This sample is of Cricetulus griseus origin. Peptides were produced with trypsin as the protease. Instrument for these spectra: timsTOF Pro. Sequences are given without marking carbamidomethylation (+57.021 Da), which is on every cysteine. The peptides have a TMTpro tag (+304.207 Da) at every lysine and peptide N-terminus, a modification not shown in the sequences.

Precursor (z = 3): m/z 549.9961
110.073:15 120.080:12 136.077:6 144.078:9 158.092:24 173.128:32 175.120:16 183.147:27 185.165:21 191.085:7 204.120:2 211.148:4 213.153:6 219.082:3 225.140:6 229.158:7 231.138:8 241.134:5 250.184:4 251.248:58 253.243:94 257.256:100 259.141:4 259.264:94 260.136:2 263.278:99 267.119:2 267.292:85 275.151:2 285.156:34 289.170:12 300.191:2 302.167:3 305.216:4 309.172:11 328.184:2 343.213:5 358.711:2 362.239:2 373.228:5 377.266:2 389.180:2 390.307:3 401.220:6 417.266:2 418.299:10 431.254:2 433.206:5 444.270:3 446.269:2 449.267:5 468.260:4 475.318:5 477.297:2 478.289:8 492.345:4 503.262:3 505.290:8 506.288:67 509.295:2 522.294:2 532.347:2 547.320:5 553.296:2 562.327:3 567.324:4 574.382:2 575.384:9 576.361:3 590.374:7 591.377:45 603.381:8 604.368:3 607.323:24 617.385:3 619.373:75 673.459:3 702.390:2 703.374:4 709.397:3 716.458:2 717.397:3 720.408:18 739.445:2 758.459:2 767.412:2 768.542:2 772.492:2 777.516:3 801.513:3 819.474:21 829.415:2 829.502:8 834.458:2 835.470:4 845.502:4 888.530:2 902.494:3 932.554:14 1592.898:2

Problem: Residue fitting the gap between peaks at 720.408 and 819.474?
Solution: The distance between the peaks is 99.066, which fits the residue mass of valine (V), 99.068.

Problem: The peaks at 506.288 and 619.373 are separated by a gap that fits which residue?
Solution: The gap equals 113.085 and corresponds to leucine or isoleucine (L/I), which has a residue mass of 113.084.

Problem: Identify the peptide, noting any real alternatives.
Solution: SGGLPLVLSMLTR
Reliability: near certain, 99%

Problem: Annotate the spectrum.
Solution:
| m/z | ion |
|---|---|
| 619.373 | b4+ |
| 506.288 | b3+ |
| 591.377 | a4+ |
| 607.323 | y5+ |
| 158.092 | y1-NH3+ |
| 819.474 | y7+ |
| 720.408 | y6+ |
| 175.120 | y1+ |
| 932.554 | y8+ |
| 478.289 | a3+ |
| 829.502 | b6+ |
| 449.267 | b2+ |
| 259.141 | y2-NH3+ |
| 305.216 | cleaved tag |
| 703.374 | y6-NH3+ |
| 801.513 | a6+ |
| 503.262 | y4-NH3+ |
| 702.390 | y6-H2O+ |
| 300.191 | internal-VLS |
| 431.254 | b2-H2O+ |